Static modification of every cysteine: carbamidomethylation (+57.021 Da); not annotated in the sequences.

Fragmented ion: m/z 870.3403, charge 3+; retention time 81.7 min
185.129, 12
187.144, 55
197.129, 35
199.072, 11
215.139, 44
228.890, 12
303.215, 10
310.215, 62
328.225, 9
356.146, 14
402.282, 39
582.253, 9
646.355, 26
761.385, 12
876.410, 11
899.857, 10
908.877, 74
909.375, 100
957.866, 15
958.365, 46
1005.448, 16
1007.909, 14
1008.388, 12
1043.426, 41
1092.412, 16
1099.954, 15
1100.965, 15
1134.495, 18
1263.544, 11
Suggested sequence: LTLAS(ph)EPEES(ph)EEEEDDEDVRK
Estimated confidence: high, 99%
Next best: none
Mods: phosphorylation on S5 and phosphorylation on S10; Monoisotopic mass: 2607.9990 Da; Precursor error: +0.0 ppm; Cleavages seen: 11 of 20; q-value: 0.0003; Measured neutral mass: 2607.999 Da
Annotated peaks: 185.129 is int LA; 187.144 is a2; 197.129 is b2-H2O; 215.139 is b2; 303.215 is y2; 310.215 is b3-H2O; 328.225 is b3; 356.146 is int EPE; 402.282 is y3; 646.355 is y5; 761.385 is y6; 876.410 is y7; 908.877 is y15-H3PO4²⁺; 909.375 is y15-H3PO4²⁺ 13C; 957.866 is y15²⁺; 1005.448 is y8; 1092.412 is y18-H3PO4²⁺; 1134.495 is y9; 1263.544 is y10

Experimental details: The sample was obtained from Caenorhabditis elegans. Recorded for this sample: material: whole animals, neuronal proteins labelled by TurboID; genotype: pan-neuronal pkc-1(A160E) gain of function; pan-neuronal TurboID; time: young adult; extract: streptavidin-enriched proteins, phosphopeptides. Enzymatic digestion was performed using trypsin. Acquisition details: instrument Q Exactive HF, fragmentation HCD.